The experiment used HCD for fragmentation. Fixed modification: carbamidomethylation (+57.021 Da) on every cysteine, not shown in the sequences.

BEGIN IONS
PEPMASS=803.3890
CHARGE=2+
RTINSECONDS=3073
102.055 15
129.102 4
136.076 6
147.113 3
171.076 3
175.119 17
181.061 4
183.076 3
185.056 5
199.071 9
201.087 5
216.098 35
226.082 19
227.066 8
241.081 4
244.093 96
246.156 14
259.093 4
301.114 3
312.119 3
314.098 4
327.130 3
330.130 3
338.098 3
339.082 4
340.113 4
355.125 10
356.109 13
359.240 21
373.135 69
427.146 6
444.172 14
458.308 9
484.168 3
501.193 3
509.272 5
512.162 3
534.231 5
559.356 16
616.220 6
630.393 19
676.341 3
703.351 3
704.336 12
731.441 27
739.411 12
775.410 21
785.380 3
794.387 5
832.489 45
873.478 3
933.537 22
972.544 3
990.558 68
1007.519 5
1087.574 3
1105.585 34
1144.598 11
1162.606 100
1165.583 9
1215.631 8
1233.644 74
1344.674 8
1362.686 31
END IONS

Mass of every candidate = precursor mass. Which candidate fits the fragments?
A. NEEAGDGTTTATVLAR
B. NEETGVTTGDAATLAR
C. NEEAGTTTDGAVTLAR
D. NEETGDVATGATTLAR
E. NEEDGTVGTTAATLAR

It is A, NEEAGDGTTTATVLAR.

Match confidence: confident
Peaks accounted for: y12 (1162.606); b2 (244.093); y13 (1233.644); b3 (373.135); y10 (990.558); y8 (832.489); a2 (216.098); y11 (1105.585); y14 (1362.686); y7 (731.441); y9 (933.537); y3 (359.240); b2-18 (226.082); y6 (630.393); y1 (175.119); y5 (559.356); E immonium (102.055); y2 (246.156); b4 (444.172); b3-17 (356.109); y12-18 (1144.598); b3-18 (355.125); y4 (458.308); b2-17 (227.066); y14-18 (1344.674); y13-18 (1215.631); b4-17 (427.146); b6 (616.220); precursor-18^2 (794.387); int(EA) (201.087); int(EE) (259.093); int(EE-18) (241.081); int(EEA-18) (312.119); y10-18 (972.544); int(AGDG) (301.114); b5-17 (484.168); int(EA-18) (183.076); b5 (501.193); y11-18 (1087.574); int(EEA) (330.130)